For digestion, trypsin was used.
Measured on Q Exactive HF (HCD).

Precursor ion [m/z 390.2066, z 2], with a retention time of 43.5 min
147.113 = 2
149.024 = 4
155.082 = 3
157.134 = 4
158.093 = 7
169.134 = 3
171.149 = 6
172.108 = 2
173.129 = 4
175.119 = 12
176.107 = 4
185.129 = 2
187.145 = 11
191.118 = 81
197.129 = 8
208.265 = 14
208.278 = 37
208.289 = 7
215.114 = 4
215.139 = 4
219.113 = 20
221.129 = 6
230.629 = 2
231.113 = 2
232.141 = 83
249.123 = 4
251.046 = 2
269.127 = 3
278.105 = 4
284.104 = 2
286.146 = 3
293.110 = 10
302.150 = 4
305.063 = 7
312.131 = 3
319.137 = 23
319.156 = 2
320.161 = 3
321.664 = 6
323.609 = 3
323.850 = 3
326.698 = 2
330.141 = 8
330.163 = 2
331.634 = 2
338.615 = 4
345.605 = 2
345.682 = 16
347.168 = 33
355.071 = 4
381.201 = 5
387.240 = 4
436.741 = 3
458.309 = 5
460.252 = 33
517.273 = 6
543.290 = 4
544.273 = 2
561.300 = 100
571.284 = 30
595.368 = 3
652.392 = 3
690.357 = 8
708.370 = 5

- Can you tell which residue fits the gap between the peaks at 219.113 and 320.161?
  Taking the difference yields 101.048, in agreement with threonine (T), residue mass 101.048.

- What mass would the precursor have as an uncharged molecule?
  Taking the proton mass 1.00728 off the m/z and then multiplying by 2 gives 778.399 Da.

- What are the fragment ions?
  175.119 (y1 +R), 232.141 (y2 +G), 347.168 (y3 +D), 460.252 (y4 +L), 230.629 (y4++), 561.300 (y5 +T), 708.370 (y6 +F), 219.113 (b2 +AF), 320.161 (b3 +T), 158.093 (y1-NH3), 215.114 (y2-NH3), 330.141 (y3-NH3), 543.290 (y5-H2O), 544.273 (y5-NH3), 690.357 (y6-H2O), 345.682 (y6-H2O++), 302.150 (b3-H2O), 191.118 (a2), 381.201 (precursor-H2O++), 187.145 (internal-TL-CO), 197.129 (internal-TL-H2O), 215.139 (internal-TL), 221.129 (internal-FT-CO), 231.113 (internal-FT-H2O), 249.123 (internal-FT)

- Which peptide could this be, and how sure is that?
  AFTLDGR 0.99

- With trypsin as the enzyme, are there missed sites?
  Missed cleavages: none.

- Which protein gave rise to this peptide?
  Soluble calcium-activated nucleotidase 1 (Cant1, Q8VCF1), residues 378 to 384.